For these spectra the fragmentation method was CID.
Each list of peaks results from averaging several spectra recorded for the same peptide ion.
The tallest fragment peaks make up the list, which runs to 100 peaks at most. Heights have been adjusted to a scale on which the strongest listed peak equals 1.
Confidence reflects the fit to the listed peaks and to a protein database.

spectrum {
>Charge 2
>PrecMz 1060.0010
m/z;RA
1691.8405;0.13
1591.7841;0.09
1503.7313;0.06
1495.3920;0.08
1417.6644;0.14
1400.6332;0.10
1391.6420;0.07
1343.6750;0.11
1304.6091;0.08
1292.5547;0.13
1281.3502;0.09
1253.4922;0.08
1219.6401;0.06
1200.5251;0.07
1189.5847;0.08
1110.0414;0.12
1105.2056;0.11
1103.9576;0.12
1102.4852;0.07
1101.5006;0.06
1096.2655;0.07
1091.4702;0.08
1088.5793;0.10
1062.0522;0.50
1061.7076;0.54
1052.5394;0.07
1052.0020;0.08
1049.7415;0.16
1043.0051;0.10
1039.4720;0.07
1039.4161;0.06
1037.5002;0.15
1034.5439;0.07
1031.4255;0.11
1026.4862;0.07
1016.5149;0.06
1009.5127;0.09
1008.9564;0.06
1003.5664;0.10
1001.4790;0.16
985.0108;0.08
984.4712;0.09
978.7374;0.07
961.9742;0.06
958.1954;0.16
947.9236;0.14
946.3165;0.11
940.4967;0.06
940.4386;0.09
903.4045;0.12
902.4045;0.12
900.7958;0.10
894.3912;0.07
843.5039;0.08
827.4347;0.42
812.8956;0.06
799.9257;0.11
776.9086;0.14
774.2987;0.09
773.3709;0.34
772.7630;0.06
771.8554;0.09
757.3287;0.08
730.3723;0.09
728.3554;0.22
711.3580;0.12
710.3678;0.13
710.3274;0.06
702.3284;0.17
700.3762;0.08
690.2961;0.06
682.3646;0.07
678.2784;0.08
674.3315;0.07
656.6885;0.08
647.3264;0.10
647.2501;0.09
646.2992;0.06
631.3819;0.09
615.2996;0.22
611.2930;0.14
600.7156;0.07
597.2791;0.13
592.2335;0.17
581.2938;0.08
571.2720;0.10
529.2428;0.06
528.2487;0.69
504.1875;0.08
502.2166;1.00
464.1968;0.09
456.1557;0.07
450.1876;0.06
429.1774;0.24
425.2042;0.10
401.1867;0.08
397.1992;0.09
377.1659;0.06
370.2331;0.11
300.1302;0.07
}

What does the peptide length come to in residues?
Length: 18 residues.

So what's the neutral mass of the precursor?
Multiplying (m/z − 1.00728) by 2 gives a neutral mass of 2117.987 Da.

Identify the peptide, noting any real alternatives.
NQWVSLVC(cam)MVEASIPDDR
Reliability: 99%
Close rivals: nothing close

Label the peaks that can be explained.
  502.2166 y4
  702.3284 y6
  773.3709 y7
  902.4045 y8
  1001.4790 y9
  1292.5547 y11
  1391.6420 y12
  1591.7841 y14
  429.1774 b3
  528.2487 b4
  615.2996 b5
  728.3554 b6
  827.4347 b7
  1417.6644 b12
  984.4712 y9-17
  597.2791 b5-18
  710.3678 b6-18
  711.3580 b6-17
  1101.5006 b9-17
  1200.5251 b10-17
  1400.6332 b12-17
  401.1867 a3
  700.3762 a6
  529.2428 b4 iso1
  903.4045 y8 iso1

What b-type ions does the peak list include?
b3, b4, b5, b6, b7 and b12.

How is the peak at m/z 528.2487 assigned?
What appears at m/z 528.2487 is b4, namely the first 4 residues (NQWV), charge 1+.